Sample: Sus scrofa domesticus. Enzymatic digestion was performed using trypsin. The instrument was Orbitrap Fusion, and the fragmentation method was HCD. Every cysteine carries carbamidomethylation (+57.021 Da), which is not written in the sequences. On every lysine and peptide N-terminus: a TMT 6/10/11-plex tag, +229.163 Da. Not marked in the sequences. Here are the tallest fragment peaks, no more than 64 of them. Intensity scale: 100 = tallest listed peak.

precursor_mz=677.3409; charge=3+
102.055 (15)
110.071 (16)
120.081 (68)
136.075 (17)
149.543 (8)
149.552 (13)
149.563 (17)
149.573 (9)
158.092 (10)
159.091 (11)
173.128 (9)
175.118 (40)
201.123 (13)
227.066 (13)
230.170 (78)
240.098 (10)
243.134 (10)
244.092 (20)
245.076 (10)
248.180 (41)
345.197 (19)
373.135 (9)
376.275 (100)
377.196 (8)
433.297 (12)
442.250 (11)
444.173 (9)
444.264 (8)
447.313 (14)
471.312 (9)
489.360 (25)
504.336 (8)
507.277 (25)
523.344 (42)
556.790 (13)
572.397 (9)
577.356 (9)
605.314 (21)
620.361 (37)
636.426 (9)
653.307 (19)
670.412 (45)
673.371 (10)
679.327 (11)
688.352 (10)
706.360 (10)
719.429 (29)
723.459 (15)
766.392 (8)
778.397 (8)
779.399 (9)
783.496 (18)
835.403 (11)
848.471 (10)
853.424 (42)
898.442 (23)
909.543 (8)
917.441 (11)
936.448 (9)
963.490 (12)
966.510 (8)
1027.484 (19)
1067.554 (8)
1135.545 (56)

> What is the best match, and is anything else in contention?
DPYTEQTISLFEAMR
Certainty: 0.99

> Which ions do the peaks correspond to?
Imm-E (102.055), Imm-F (120.081), Imm-Y (136.075), y1-NH3 (158.092), y1 (175.118), cleaved tag (230.170), b1 (345.197), y3 (377.196), b2 (442.250), b3 (605.314), y5 (653.307), b4-H2O (688.352), b4 (706.360), y6 (766.392), b5 (835.403), y7 (853.424), y8 (966.510), y9 (1067.554)